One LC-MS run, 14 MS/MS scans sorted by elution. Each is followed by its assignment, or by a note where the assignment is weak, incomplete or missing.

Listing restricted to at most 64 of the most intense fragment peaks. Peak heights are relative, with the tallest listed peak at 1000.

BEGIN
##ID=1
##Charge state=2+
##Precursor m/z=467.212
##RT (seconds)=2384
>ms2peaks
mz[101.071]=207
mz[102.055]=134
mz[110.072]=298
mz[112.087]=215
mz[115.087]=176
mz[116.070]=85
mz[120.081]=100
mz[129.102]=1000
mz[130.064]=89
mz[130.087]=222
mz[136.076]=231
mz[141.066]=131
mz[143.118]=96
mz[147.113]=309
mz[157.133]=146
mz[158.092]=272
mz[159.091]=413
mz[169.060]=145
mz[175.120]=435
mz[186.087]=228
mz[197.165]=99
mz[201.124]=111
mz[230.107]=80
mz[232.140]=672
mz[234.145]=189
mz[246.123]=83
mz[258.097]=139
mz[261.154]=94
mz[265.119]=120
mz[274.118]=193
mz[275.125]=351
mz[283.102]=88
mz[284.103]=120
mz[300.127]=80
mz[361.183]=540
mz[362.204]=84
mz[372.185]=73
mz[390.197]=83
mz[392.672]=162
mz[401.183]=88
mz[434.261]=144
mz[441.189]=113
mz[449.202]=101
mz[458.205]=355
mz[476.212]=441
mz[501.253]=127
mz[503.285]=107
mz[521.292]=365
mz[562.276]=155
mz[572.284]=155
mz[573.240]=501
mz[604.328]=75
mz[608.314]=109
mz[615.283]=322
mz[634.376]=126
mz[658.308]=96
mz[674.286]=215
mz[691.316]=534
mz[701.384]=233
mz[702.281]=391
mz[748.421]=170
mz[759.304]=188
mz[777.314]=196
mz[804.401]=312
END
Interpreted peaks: y1 at 175.12; y2 at 232.14; y3 at 361.18; y4 at 476.21; b4 at 573.24; b5 at 702.28; b6 at 759.30; y1-NH3 at 158.09; y5-NH3 at 615.28; y6-NH3++ at 401.18; b2-H2O at 284.10; b3-NH3 at 441.19; a2 at 274.12; a5 at 674.29; p-H2O++ at 458.21; imm. E at 102.06; imm. R-NH3 at 112.09; imm. W at 159.09
Candidate sequences: {"(fo)-SWRDEGR": "85%"}
Monoisotopic mass: 932.4100 Da
Intensity explained: 40%
Backbone bonds with an ion: 4 of 6
Source protein: Pre-B-cell leukemia transcription factor-interacting protein 1 (Pbxip1, Q3TVI8)
Precursor neutral mass: 932.409 Da
Order not fixed by the main ion series: S1-R3

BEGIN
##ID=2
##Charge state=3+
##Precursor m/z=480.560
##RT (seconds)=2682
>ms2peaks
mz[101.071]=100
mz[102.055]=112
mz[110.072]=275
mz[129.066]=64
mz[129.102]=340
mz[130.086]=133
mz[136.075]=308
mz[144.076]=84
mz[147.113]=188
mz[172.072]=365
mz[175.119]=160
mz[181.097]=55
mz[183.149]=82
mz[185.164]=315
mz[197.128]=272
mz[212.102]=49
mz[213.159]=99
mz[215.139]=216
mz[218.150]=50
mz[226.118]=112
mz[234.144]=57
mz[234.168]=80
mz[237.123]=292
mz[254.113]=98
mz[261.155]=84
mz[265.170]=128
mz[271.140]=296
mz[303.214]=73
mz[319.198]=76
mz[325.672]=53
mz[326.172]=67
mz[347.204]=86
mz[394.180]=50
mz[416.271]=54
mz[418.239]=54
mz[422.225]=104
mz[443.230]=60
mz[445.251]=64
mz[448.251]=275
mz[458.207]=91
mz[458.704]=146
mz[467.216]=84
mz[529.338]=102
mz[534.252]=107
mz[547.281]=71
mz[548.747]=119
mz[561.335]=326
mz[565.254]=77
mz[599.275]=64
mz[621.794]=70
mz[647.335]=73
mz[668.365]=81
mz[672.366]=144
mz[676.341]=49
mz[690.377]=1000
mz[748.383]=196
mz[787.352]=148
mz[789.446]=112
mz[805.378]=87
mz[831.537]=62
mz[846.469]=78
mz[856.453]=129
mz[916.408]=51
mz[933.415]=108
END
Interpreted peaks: y1 at 147.11; y2 at 303.21; y3 at 418.24; y4 at 547.28; y7 at 933.42; y7++ at 467.22; y8++ at 548.75; y9++ at 599.28; y1-H2O at 129.10; y1-NH3 at 130.09; y6-H2O at 787.35; y6-H2O++ at 394.18; y7-NH3 at 916.41; y7-H2O++ at 458.21; y7-NH3++ at 458.70; b3-H2O at 326.17; a1 at 102.06; a2 at 215.14; imm. Q at 101.07; imm. Y at 136.08
Candidate sequences: {"ELTYQT(fo)EEDRK": "90%"}
Monoisotopic mass: 1438.6576 Da
Intensity explained: 28%
Backbone bonds with an ion: 7 of 10
Precursor neutral mass: 1438.658 Da
Order not fixed by the main ion series: E1-L2, Q5-E7

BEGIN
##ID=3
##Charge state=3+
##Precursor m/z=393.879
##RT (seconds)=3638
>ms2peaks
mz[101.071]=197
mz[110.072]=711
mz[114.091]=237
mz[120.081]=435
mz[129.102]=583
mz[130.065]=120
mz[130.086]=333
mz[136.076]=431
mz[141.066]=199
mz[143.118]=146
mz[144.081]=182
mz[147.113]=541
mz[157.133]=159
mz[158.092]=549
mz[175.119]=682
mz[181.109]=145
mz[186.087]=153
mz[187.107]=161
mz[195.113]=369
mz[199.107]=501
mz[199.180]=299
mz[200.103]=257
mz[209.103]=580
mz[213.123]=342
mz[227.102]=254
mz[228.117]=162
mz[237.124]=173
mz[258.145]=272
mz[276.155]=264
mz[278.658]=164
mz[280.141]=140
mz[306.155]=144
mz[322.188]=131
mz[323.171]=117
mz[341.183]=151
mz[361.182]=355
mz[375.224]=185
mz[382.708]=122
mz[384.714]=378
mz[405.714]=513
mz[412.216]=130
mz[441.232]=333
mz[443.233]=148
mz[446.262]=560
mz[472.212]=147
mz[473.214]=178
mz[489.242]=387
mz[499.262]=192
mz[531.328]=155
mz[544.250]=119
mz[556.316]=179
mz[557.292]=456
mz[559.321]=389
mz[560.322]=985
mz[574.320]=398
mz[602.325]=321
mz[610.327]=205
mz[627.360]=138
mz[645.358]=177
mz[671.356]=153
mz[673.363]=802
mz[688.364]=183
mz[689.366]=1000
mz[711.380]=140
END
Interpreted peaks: y1 at 175.12; y3 at 361.18; y4 at 489.24; y5 at 602.33; y6 at 673.36; y7++ at 405.71; y8++ at 441.23; b2 at 186.09; y4-NH3 at 472.21; a2 at 158.09; int AHA at 280.14; int LAH at 322.19; imm. Q at 101.07; imm. H at 110.07
Candidate sequences: {"NALAHALQS(fo)AR": "90%"}
Monoisotopic mass: 1178.6156 Da
Intensity explained: 28%
Backbone bonds with an ion: 8 of 10
Precursor neutral mass: 1178.615 Da
Order not fixed by the main ion series: N1-A2, S9-A10

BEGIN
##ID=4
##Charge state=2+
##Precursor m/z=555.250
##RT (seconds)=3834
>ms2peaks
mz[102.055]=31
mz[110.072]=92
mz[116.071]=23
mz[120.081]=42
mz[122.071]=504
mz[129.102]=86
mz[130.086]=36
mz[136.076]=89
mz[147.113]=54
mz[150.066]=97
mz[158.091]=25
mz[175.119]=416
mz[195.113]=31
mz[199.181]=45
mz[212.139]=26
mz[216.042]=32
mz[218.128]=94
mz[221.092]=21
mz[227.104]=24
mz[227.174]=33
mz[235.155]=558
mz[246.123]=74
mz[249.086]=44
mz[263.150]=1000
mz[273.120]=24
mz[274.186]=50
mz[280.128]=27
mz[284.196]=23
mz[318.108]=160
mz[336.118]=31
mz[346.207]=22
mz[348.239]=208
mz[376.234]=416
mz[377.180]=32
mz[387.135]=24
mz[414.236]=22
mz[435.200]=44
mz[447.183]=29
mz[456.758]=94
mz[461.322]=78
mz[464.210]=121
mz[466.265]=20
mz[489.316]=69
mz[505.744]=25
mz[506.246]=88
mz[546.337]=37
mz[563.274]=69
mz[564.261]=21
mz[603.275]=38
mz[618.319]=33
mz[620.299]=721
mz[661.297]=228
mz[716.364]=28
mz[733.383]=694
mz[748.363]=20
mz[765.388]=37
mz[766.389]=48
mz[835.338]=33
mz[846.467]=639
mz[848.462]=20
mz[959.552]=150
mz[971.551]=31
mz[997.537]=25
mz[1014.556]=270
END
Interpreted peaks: y1 at 147.11; y3 at 435.20; y5 at 661.30; b2 at 249.09; b3 at 336.12; y1-H2O at 129.10; y1-NH3 at 130.09; b3-H2O at 318.11; a2 at 221.09; imm. E at 102.06; imm. Y at 136.08
Candidate sequences: {"(fo)-GYSIPEC(cam)QK": "35%"}
Precursor neutral mass: 1108.485 Da

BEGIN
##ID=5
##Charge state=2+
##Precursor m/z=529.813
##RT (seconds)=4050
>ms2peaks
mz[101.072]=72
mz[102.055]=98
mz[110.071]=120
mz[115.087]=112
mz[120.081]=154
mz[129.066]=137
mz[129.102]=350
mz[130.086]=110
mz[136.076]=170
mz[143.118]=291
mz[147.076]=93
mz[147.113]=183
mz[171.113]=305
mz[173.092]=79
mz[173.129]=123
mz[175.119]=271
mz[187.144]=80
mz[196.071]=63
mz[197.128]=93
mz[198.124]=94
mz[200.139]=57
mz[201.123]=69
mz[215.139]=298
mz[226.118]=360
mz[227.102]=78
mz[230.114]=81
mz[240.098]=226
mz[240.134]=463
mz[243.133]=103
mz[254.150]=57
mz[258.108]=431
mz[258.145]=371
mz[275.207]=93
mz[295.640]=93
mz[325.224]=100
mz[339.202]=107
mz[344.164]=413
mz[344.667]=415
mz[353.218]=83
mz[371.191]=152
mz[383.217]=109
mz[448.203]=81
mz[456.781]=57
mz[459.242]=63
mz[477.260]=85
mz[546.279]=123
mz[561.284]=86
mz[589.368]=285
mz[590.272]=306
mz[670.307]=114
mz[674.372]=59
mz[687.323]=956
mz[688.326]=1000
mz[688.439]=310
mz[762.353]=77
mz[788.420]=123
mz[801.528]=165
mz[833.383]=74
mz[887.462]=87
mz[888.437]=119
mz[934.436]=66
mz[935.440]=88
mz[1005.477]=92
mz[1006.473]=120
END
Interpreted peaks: y1 at 147.11; y2 at 275.21; y5 at 589.37; y6 at 688.44; y7 at 801.53; b2 at 258.11; b3 at 371.19; y1-H2O at 129.10; y1-NH3 at 130.09; y8-NH3++ at 456.78; b2-H2O at 240.10; a1 at 102.06; a2 at 230.11; imm. Q at 101.07
Candidate sequences: {"(fo)-TQLVSNLKK": "80%", "T(fo)QLVSNLKK": "5%"}
Source protein: Aspartate aminotransferase, mitochondrial (Got2, P05202)
Precursor neutral mass: 1057.611 Da

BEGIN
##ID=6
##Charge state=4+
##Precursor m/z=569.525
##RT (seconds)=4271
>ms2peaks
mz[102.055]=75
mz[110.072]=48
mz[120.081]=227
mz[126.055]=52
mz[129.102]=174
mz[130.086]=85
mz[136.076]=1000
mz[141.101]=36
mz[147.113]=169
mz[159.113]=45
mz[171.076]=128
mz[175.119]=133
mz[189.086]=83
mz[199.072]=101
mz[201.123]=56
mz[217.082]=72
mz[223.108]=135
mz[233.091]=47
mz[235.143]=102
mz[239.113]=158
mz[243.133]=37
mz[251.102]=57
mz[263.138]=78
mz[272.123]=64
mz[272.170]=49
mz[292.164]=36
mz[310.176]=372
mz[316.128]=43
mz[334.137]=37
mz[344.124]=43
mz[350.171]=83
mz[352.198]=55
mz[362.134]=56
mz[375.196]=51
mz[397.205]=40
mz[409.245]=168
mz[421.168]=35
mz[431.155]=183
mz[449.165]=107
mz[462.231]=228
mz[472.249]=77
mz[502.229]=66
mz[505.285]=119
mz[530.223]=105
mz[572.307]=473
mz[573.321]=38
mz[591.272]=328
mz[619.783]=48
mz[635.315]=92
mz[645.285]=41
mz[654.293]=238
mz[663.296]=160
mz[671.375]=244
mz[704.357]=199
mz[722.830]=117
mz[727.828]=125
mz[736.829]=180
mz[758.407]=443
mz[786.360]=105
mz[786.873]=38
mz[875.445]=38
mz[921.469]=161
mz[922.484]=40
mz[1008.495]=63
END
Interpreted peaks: no ion series assigned
Candidate sequences: no reliable match
Precursor neutral mass: 2274.071 Da

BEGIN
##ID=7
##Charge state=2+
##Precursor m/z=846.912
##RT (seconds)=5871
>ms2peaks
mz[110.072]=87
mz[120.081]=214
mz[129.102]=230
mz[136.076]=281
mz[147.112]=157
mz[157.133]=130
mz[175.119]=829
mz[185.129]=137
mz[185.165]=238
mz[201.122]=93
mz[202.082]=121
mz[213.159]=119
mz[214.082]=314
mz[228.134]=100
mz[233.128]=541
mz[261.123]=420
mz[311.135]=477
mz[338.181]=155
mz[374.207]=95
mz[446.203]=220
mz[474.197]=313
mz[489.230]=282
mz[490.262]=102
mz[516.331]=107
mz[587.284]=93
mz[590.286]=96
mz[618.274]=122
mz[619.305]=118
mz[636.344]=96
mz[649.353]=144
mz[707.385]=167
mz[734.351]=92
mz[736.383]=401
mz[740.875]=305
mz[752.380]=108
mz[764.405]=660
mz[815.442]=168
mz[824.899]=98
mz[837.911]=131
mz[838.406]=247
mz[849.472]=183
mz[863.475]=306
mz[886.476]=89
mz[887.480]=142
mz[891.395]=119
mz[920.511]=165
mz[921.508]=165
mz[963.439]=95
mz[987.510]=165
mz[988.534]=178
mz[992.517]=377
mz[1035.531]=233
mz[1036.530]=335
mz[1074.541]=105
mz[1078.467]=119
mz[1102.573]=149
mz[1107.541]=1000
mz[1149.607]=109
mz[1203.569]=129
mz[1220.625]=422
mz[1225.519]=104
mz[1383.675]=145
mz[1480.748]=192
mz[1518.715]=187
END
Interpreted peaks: y1 at 175.12; y4 at 490.26; y5 at 619.31; y9 at 1078.47; y10 at 1225.52; b10 at 1203.57; b13 at 1518.72; b3-NH3 at 338.18; p-H2O++ at 837.91; p-NH3++ at 838.41; imm. F at 120.08
Candidate sequences: {"(fo)-RIGIFSENEEVTDR": "25%"}
Precursor neutral mass: 1691.809 Da

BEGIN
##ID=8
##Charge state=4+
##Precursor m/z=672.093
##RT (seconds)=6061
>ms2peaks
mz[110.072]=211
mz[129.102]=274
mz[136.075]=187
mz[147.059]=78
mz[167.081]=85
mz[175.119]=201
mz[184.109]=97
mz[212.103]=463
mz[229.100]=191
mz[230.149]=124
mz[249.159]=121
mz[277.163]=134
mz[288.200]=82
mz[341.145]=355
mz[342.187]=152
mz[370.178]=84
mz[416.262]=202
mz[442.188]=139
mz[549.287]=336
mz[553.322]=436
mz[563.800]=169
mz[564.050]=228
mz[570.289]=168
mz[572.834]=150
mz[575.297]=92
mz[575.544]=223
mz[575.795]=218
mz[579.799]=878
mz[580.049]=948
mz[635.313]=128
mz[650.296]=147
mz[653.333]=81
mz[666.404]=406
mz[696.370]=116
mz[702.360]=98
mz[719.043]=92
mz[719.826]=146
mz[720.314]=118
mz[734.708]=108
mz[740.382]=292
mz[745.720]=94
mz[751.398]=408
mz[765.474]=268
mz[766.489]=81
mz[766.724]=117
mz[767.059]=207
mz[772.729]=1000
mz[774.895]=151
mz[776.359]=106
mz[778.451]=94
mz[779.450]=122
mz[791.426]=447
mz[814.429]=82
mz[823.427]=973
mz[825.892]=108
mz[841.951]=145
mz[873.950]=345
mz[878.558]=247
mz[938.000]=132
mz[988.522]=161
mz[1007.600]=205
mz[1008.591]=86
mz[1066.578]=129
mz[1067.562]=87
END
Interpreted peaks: y1 at 175.12; y2 at 288.20; y3 at 416.26; y4 at 553.32; y4++ at 277.16; y5 at 666.40; y6 at 765.47; y7 at 878.56; y14++ at 814.43; y8-NH3 at 1008.59; imm. H at 110.07
Candidate sequences: {"C(cam)IVPNEN(deam)KTPGVM(ox)DSFLVLHQLR via the M+1 peak": "45%", "C(cam)IVPN(deam)ENKTPGVM(ox)DSFLVLHQLR via the M+1 peak": "45%"}
Source protein: Myosin-7B (Myh7b, A2AQP0)
Precursor neutral mass: 2684.343 Da (M+1 peak)

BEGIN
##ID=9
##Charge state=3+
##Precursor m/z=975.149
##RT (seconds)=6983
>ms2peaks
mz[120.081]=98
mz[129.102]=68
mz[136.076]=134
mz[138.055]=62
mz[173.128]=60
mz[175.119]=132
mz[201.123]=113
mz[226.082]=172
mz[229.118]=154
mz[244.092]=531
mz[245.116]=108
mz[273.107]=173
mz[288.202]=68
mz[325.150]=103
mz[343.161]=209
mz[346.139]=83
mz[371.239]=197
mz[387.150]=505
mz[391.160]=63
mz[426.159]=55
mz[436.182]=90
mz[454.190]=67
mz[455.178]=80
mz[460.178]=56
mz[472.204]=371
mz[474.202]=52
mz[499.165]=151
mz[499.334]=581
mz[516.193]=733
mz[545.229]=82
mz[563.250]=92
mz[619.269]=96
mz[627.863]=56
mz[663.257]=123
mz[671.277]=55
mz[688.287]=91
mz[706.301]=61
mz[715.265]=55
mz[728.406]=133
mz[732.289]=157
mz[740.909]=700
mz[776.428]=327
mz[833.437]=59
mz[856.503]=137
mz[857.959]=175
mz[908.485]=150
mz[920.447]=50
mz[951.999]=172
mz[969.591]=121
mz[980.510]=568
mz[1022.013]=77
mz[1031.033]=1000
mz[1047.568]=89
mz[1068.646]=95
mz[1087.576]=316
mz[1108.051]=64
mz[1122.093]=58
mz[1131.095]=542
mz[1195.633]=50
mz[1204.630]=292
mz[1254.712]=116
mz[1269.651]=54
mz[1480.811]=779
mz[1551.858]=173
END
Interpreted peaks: y1 at 175.12; y4 at 563.25; imm. F at 120.08; imm. Y at 136.08
Candidate sequences: {"ADLEVLTYYRYQLNLFARMC(cam)LDR": "30%", "FSVSTM(ox)HHFGLGKKSLEQ(deam)WVTEEAR via the M+2 peak": "10%"}
Precursor neutral mass: 2922.425 Da

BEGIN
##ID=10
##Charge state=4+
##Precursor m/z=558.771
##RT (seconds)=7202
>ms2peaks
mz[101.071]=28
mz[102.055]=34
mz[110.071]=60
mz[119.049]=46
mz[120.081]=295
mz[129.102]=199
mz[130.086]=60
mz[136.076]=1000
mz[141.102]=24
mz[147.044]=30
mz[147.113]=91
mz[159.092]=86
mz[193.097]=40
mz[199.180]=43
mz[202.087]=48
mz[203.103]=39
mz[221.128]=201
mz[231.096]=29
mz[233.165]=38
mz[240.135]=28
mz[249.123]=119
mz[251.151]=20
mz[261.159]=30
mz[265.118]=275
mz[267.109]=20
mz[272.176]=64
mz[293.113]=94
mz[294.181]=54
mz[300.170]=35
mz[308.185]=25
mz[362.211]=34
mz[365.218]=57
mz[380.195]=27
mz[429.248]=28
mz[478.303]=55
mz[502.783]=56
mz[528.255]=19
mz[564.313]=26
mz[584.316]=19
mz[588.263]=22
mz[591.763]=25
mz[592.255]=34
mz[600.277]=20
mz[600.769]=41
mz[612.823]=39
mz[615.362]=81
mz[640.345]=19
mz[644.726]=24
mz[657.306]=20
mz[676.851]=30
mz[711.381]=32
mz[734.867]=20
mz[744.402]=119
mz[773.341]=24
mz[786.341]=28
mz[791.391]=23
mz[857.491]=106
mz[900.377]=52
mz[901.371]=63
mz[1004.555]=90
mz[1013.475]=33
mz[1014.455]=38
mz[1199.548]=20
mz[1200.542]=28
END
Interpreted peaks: y1 at 147.11; y2 at 294.18; y3 at 365.22; y4 at 478.30; y5 at 615.36; y5++ at 308.19; y6 at 744.40; y7 at 857.49; y7++ at 429.25; y8 at 1004.56; y8++ at 502.78; y9++ at 584.32; y10++ at 612.82; y12++ at 676.85; y14++ at 791.39; b2 at 293.11; y1-H2O at 129.10; y1-NH3 at 130.09; a2 at 265.12; int ET-CO at 203.10; int ET at 231.10; int FL-CO at 233.17; int HL at 251.15; int FL at 261.16; int EH at 267.11; int LEH at 380.20; imm. E at 102.06; imm. H at 110.07; imm. F at 120.08; imm. Y at 136.08
Candidate sequences: {"YETEKNN(deam)GAGYFLEHLAFK": "80%", "YETEKN(deam)NGAGYFLEHLAFK": "15%"}
Source protein: Cytochrome b-c1 complex subunit 1, mitochondrial (Uqcrc1, Q9CZ13)
Precursor neutral mass: 2231.055 Da

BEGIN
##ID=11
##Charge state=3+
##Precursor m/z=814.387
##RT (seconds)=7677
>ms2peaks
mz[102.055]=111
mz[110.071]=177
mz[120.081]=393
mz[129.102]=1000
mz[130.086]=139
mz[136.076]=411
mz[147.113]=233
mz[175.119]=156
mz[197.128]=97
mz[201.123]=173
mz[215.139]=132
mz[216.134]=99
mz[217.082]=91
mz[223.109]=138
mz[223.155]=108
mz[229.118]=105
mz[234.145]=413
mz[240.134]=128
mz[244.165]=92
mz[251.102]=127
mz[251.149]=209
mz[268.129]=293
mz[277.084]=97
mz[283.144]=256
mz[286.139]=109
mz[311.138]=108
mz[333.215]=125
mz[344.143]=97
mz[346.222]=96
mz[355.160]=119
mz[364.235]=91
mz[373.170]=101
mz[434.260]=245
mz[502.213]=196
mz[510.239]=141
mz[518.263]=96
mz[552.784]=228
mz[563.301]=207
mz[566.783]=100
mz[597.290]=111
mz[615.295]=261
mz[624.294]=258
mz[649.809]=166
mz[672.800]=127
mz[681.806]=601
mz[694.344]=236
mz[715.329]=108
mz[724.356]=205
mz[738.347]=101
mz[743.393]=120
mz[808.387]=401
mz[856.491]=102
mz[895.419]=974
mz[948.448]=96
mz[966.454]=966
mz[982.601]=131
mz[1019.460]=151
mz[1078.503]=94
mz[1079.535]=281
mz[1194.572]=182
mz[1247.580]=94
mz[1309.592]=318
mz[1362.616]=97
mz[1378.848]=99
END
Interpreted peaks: y1 at 147.11; y2 at 234.15; y3 at 333.22; y4 at 434.26; y5 at 563.30; y6 at 694.34; y7 at 808.39; y8 at 895.42; y9 at 966.45; y10 at 1079.54; y11 at 1194.57; y12 at 1309.59; y19++ at 1078.50; b2 at 286.14; b3 at 373.17; b4 at 502.21; b5 at 615.30; b6 at 743.39; b8 at 1019.46; b8++ at 510.24; b9++ at 566.78; b10 at 1247.58; b10++ at 624.29; b11 at 1362.62; b11++ at 681.81; b12++ at 738.35; y1-H2O at 129.10; y1-NH3 at 130.09; y2-H2O at 216.13; y9-H2O at 948.45; b2-H2O at 268.13; b3-H2O at 355.16; b5-H2O at 597.29; b11-H2O++ at 672.80; int TV at 201.12; int SE at 217.08; int ID at 229.12; int M(ox)E at 277.08; int IDD at 344.14; int ELKM(ox) at 518.26; imm. E at 102.06
Candidate sequences: {"(fo)-EKSELKM(ox)EIDDLASNMETVSK": "85%"}
Monoisotopic mass: 2440.1349 Da
Intensity explained: 72%
Backbone bonds with an ion: 18 of 20
Source protein: Myosin-4 (Myh4, Q5SX39)
Precursor neutral mass: 2440.139 Da
Order not fixed by the main ion series: E1-K2, M7-E8

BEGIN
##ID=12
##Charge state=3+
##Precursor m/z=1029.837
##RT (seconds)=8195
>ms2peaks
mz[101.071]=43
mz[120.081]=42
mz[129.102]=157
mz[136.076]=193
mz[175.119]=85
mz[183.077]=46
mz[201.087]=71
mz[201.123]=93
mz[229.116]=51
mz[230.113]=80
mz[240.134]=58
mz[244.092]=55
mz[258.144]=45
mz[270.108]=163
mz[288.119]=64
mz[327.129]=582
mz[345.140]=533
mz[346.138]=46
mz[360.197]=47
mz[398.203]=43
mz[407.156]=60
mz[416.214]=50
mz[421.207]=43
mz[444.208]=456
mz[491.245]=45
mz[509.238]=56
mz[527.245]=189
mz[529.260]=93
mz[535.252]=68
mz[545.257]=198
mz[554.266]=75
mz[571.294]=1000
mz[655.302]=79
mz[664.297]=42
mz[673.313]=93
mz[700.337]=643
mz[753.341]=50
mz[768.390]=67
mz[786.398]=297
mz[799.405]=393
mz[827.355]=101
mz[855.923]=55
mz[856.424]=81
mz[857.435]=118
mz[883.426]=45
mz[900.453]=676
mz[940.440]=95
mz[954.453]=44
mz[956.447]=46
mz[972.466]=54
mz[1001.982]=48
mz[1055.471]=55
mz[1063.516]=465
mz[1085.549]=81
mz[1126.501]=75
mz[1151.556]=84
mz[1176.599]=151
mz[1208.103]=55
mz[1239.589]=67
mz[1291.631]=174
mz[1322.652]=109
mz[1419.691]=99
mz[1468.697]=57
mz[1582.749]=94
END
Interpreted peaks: y1 at 175.12; y3 at 360.20; y5 at 571.29; y6 at 700.34; y7 at 799.41; y8 at 900.45; y9 at 1063.52; y10 at 1176.60; y11 at 1291.63; y12 at 1419.69; y13 at 1582.75; y14++ at 855.92; y16++ at 1001.98; y19++ at 1151.56; y20++ at 1208.10; y22++ at 1322.65; b2 at 201.09; b3 at 288.12; b4 at 345.14; b5 at 444.21; b6 at 545.26; b7 at 673.31; b8 at 786.40; b9 at 857.44; b10 at 972.47; b11 at 1085.55; b17++ at 956.45; y5-NH3 at 554.27; y8-NH3 at 883.43; b2-H2O at 183.08; b3-H2O at 270.11; b4-H2O at 327.13; b6-H2O at 527.25; b7-H2O at 655.30; b8-H2O at 768.39; b10-H2O at 954.45; a5 at 416.21; int VT at 201.12; int DI at 229.12; int TQ at 230.11; int EK-H2O at 240.13; int QD at 244.09; int EK at 258.14; int YQD at 407.16; int YEK at 421.21; int KYQD at 535.25; imm. Q at 101.07; imm. Y at 136.08; y14++ iso1 at 856.42
Candidate sequences: {"(fo)-TASGVTQLADIYEKYQDLYTVEPNNAR": "90%"}
Monoisotopic mass: 3086.4833 Da
Intensity explained: 89%
Backbone bonds with an ion: 22 of 26
Source protein: Voltage-dependent calcium channel subunit alpha-2/delta-1 (Cacna2d1, O08532)
Precursor neutral mass: 3086.489 Da
Order not fixed by the main ion series: T1-A2, Y12-E13, P23-N24, N25-A26

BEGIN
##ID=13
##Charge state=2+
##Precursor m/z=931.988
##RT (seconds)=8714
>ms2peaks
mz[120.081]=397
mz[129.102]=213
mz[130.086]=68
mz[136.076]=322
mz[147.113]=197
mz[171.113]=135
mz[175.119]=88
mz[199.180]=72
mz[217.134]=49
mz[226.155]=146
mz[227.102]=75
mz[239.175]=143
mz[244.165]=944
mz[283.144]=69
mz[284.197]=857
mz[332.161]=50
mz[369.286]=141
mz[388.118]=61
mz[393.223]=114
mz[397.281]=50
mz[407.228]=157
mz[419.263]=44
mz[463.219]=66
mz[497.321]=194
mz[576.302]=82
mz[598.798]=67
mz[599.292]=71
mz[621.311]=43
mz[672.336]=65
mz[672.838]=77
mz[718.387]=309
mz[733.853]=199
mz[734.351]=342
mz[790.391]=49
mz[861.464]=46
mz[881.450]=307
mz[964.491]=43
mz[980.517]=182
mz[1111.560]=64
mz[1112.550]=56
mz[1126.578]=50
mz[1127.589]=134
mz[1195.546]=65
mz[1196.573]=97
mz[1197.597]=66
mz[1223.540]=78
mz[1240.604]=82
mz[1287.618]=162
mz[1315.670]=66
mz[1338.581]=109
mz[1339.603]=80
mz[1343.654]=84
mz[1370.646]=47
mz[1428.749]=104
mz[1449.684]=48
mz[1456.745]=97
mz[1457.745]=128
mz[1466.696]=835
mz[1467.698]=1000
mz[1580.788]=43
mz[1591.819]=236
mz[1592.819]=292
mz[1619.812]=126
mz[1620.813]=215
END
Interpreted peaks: no ion series assigned
Candidate sequences: unknown
Precursor neutral mass: 1861.961 Da

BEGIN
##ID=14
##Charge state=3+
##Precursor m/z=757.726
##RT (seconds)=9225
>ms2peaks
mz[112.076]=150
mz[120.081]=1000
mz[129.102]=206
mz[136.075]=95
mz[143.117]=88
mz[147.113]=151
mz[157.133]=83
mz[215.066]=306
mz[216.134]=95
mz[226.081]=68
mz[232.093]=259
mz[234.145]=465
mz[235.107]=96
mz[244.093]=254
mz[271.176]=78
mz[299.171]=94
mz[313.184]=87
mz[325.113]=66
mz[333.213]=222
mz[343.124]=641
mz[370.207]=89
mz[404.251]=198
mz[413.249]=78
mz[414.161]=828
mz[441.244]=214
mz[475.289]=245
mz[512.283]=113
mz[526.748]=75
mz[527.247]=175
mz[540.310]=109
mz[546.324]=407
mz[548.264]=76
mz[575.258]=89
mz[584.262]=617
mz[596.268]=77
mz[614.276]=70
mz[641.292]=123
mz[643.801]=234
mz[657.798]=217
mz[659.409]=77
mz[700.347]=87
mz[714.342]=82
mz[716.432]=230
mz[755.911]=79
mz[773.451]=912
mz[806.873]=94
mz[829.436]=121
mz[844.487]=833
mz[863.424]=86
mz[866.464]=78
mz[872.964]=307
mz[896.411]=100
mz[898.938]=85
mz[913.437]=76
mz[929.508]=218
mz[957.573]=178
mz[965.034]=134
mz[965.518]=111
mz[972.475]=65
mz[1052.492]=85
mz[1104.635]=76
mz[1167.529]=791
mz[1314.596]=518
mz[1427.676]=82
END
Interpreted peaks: no ion series assigned
Candidate sequences: unidentified
Precursor neutral mass: 2270.156 Da

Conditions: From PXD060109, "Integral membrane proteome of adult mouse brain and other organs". Origin (species): Mus musculus. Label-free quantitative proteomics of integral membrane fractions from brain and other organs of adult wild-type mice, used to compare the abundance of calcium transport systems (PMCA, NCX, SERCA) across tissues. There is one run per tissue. Sample conditions: genotype: wild type; material: skeletal muscle; extract: integral membrane fraction (carbonate-extracted); time: adult. Proteins were digested with trypsin.